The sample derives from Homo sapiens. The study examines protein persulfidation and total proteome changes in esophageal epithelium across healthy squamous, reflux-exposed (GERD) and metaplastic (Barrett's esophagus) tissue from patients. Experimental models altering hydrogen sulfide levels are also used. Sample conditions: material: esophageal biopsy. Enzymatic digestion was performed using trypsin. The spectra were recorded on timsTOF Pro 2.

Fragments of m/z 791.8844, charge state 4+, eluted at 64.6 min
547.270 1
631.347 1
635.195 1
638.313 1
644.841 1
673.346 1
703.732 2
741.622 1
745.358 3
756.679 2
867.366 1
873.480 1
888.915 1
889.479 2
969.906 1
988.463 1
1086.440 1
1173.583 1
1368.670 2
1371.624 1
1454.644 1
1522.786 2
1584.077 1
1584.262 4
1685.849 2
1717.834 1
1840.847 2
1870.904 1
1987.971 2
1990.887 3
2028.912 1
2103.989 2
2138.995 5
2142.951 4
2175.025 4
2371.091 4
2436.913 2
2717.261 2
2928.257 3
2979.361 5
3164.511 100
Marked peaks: 644.841 (y11^2), 888.915 (y15^2), 2979.361 (y24), 673.346 (b5), 2138.995 (b17), 2717.261 (b22)
Best candidate: GKW(+15.99)ERPFEVKDTEEEDFHVDQVTTVK (0.35); or anything else (0.65)
Measured neutral mass: 3163.508 Da